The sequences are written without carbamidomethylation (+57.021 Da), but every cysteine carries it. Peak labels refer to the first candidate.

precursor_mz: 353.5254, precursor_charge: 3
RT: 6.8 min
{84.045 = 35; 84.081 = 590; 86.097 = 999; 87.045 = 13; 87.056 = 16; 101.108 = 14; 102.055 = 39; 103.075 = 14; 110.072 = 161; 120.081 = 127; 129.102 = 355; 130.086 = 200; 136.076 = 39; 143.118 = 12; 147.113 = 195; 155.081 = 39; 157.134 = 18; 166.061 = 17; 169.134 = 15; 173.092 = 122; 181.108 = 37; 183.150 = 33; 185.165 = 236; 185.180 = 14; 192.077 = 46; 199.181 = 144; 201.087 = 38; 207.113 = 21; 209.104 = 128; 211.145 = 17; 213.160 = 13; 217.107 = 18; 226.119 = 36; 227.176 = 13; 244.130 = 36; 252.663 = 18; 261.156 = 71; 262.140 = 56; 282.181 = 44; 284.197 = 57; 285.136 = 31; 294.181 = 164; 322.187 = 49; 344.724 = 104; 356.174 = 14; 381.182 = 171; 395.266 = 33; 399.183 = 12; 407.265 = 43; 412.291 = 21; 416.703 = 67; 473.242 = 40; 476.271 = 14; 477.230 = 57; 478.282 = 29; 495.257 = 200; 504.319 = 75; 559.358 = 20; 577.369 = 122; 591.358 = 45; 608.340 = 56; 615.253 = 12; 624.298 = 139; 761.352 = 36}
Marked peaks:
147.113 → y(1)
262.140 → y(2)
477.230 → y(4)
624.298 → y(5)
761.352 → y(6)
381.182 → y(6)++
416.703 → y(7)++
473.242 → y(8)++
227.176 → b(2)
129.102 → y(1)-H2O
130.086 → y(1)-NH3
244.130 → y(2)-H2O
199.181 → a(2)
181.108 → int. AH-CO
209.104 → int. AH
285.136 → int. HF
322.187 → int. LAH
356.174 → int. AHF
84.045 → imm(Q-NH3)
84.081 → imm(K-NH3)
86.097 → imm(L/I)
101.108 → imm(K)
110.072 → imm(H)
120.081 → imm(F)
Best hit: LLAHFSQDK, firm, 99%
PTMs: none
Chemical formula: C48H75N13O14
Theoretical neutral mass: 1057.5556 Da
Share of listed intensity explained: 65%
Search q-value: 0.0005
Observed mass: 1057.554 Da
Residues whose order the peaks leave open: S6-Q7

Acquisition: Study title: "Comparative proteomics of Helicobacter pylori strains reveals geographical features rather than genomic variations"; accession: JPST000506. Experimental condition: organism: Helicobacter pylori. Protein digestion was performed with trypsin.